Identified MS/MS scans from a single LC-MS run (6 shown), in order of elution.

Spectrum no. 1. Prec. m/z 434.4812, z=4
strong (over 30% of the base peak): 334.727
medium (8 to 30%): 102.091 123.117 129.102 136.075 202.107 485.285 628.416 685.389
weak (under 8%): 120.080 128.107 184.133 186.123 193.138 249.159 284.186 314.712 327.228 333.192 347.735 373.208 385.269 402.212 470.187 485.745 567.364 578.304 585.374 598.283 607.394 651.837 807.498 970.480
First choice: YIGVFGKPENEKPEK
Confidence: fairly confident, 90%
Chemical formula: C80H123N19O24
Peak annotations:
ion	m/z
y(1)-H2O+	129.102
immonium Y	136.075
y(8)+	970.480
a(2)+	249.159
y(11)++	651.837
immonium F	120.080
y(3)+	373.208
y(8)++	485.745
y(10)++	578.304

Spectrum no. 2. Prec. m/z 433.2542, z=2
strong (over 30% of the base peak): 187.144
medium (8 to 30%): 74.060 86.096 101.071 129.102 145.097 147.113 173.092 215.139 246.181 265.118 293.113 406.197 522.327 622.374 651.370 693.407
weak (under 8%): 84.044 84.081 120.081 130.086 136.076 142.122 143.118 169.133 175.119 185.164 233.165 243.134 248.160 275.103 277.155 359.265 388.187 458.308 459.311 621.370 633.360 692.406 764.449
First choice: TIEYLVK
Confidence: confident, 99%
Chemical formula: C41H68N8O12
Peak annotations:
ion	m/z
a(2)+	187.144
immonium L/I	86.096
internal EY	293.113
y(5)+	651.370
internal IEY	406.197
y(2)+	246.181
y(1)+	147.113
a(1)+	74.060
internal EY-CO	265.118
b(2)+	215.139
y(1)-H2O+	129.102
y(4)+	522.327
internal IEY-H2O	388.187
y(3)+	359.265
immonium Y	136.076
y(1)-NH3+	130.086
y(5)-H2O+	633.360
immonium E-H2O	84.044
y(6)+	764.449
immonium K-NH3	84.081
internal YL	277.155
internal IE	243.134
internal EY-H2O	275.103

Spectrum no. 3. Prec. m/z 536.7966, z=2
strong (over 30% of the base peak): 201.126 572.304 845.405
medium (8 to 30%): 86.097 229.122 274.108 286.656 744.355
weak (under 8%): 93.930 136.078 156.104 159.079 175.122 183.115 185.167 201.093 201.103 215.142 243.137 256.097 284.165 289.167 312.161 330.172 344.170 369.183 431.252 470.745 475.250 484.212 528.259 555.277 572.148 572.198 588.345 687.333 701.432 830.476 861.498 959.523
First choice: LEELEQLAK
Confidence: confident, 98%
Chemical formula: C47H81N11O17
Peak annotations:
ion	m/z
y(2)-NH3+	201.126
immonium L/I	86.097
a(2)+	215.142
y(7)+	830.476
b(2)+	243.137
y(8)+	959.523
y(6)+	701.432
y(5)+	588.345

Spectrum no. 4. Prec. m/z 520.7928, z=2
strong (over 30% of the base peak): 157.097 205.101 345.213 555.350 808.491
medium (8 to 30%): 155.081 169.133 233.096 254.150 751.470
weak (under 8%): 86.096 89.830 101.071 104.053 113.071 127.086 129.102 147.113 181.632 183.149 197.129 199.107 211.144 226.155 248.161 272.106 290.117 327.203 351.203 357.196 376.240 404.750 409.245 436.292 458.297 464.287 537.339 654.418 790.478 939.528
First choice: TMGPVPLPTK
Confidence: confident, 99%
Chemical formula: C47H81N11O13S
Peak annotations:
ion	m/z
y(5)+	555.350
a(2)+	205.101
y(8)+	808.491
y(3)+	345.213
b(2)+	233.096
internal GP	155.081
y(7)+	751.470
internal GPV	254.150
internal PV-CO	169.133
y(6)+	654.418
b(3)+	290.117
internal GP-CO	127.086
y(1)+	147.113
y(3)-H2O+	327.203
internal PV	197.129
y(7)++	376.240
y(2)+	248.161
immonium M	104.053
immonium L/I	86.096
internal PL	211.144
internal GPVP	351.203
y(5)-H2O+	537.339
y(4)+	458.297
y(1)-H2O+	129.102
y(8)-H2O+	790.478
internal PL-CO	183.149
internal PT	199.107
internal PLPT	409.245
y(9)+	939.528
b(3)-H2O+	272.106
y(8)++	404.750

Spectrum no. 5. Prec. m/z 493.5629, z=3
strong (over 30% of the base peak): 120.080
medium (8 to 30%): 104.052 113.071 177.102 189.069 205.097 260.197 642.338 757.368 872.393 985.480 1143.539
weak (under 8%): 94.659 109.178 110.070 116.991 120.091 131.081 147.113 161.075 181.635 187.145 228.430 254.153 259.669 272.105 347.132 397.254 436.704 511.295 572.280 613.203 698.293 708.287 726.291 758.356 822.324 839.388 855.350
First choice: FGMGTLDDMNHLK
Confidence: confident, 99%
Chemical formula: C63H99N17O20S2
Peak annotations:
ion	m/z
immonium F	120.080
y(7)+	872.393
y(6)+	757.368
y(8)+	985.480
immonium M	104.052
b(2)+	205.097
y(10)+	1143.539
internal GM	189.069
y(5)+	642.338
y(2)+	260.197
a(2)+	177.102
internal GM-CO	161.075
y(10)++	572.280
y(4)+	511.295
y(7)++	436.704
y(3)+	397.254
y(1)+	147.113
immonium H	110.070

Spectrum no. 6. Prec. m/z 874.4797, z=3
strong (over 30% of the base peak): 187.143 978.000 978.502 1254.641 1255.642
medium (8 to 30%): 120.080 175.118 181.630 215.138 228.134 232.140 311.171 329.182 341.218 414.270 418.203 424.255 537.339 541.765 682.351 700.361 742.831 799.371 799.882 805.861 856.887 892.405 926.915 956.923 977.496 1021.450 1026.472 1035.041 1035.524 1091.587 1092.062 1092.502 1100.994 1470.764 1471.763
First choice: TLGGILLPSTAQSKPQGGEVVAVGEGR
Confidence: fairly confident, 90%
Chemical formula: C113H193N33O38
Peak annotations:
ion	m/z
y(13)+	1254.641
a(2)+	187.143
b(2)+	215.138
internal LGGI	341.218
b(5)-H2O+	424.255
b(6)-H2O+	537.339
internal LGG	228.134
b(4)+	329.182
y(4)+	418.203
y(20)++	977.496
b(4)-H2O+	311.171
y(1)+	175.118
y(2)+	232.140

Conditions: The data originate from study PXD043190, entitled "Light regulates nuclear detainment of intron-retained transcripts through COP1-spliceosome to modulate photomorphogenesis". Sampled organism(s): Arabidopsis thaliana. Sample conditions: genotype: DCS3 overexpression (HA tag); treatment: immunoprecipitation bait DCS3 (HA tag). Enzyme: trypsin. Instrument used: Orbitrap Fusion. Fragmentation used: HCD.